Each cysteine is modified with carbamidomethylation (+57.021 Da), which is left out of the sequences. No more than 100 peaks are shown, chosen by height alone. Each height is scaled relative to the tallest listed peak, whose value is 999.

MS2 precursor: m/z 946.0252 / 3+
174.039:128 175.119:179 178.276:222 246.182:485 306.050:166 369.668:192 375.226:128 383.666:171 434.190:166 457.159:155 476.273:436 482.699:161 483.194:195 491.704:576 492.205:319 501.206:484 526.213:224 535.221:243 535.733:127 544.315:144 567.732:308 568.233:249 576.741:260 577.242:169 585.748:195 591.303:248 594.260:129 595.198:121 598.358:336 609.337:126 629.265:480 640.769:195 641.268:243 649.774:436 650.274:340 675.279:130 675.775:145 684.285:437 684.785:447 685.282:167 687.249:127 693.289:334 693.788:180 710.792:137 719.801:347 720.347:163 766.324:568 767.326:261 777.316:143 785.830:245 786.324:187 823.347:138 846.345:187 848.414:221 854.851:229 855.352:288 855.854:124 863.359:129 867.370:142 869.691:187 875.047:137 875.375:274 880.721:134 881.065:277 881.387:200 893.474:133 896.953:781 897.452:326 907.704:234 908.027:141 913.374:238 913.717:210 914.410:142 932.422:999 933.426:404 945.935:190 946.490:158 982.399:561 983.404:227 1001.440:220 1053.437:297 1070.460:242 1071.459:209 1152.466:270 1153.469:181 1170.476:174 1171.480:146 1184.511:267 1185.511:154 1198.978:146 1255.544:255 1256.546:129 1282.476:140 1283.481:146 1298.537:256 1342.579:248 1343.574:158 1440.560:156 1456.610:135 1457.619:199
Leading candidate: NDRDQHTDSTQSANS(ph)S(ph)PDEDTEVK, 99%
Elemental formula: C103H164N34O56P2 | Precursor mass error: +1.1 ppm | Share of listed intensity explained: 61% | Cleavages seen: 17 of 23
Fragment matches:
  246.182 y2
  375.226 y3
  383.666 b6^2
  434.190 b7^2
  457.159 int PDED
  476.273 y4
  482.699 b8-H2O^2
  483.194 b4-H2O
  491.704 b8^2
  492.205 b8^2+i
  501.206 b4
  526.213 b9-H2O^2
  535.221 b9^2
  576.741 b10-H2O^2
  577.242 b10-H2O^2+i
  585.748 b10^2
  591.303 y5
  629.265 b5
  640.769 b11-H2O^2
  641.268 b11-H2O^2+i
  649.774 b11^2
  650.274 b11^2+i
  684.285 b12-H2O^2
  684.785 b12-H2O^2+i
  685.282 b12-H2O^2+2i
  687.249 int PDEDTE
  693.289 b12^2
  693.788 b12^2+i
  719.801 b13-H2O^2
  720.347 y6
  766.324 b6
  767.326 b6+i
  777.316 b14-NH3^2
  785.830 b14^2
  786.324 b14^2+i
  867.370 b7
  913.374 parent-H3PO4^3
  913.717 parent-H3PO4^3+i
  914.410 y8-H2O
  932.422 y8
  933.426 y8+i
  982.399 b8
  983.404 b8+i
  1001.440 y9-H3PO4
  1152.466 b10-H2O
  1153.469 b10-H2O+i
  1170.476 b10
  1171.480 b10+i
  1282.476 y11-H3PO4
  1283.481 y11-H3PO4+i
  1298.537 b11
  1440.560 y13-H3PO4
  1456.610 b13
  1457.619 b13+i

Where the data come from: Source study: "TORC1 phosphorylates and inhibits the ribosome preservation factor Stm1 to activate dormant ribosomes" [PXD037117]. Species listed for the study: Saccharomyces cerevisiae and Homo sapiens. The mass spectrometer used for acquisition was Orbitrap Fusion Lumos.